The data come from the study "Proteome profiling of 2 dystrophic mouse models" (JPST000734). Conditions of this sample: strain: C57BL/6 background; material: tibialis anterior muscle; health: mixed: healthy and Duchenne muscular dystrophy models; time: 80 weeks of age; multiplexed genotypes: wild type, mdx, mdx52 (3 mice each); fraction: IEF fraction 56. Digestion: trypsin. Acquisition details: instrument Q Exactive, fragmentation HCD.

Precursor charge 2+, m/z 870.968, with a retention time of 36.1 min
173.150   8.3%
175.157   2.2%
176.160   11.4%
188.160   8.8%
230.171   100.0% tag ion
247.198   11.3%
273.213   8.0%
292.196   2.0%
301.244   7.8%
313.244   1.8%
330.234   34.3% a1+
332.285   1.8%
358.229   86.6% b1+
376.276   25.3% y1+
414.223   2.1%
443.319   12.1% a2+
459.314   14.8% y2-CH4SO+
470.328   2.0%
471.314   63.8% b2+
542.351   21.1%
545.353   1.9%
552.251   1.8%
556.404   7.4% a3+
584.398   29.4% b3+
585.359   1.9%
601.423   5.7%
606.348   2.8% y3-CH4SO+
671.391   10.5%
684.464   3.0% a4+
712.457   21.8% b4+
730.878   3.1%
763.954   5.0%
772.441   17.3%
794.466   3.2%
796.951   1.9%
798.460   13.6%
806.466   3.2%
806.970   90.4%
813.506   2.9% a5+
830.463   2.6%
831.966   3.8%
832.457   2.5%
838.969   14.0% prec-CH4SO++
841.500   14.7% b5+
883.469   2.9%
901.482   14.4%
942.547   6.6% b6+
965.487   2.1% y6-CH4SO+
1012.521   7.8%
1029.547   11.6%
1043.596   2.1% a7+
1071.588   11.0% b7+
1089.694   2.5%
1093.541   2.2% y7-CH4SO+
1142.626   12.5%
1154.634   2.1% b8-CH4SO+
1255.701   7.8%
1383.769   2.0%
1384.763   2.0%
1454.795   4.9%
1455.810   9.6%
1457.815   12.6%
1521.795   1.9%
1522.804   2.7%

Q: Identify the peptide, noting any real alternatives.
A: [TMT6plex]-QLLQETEM[Oxidation]M[Oxidation]K[TMT6plex]
Match confidence: near certain
Not ruled out: n/a

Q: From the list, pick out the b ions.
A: b1, b2, b3, b4, b5, b6 and b7.

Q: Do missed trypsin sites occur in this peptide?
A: Count: 0.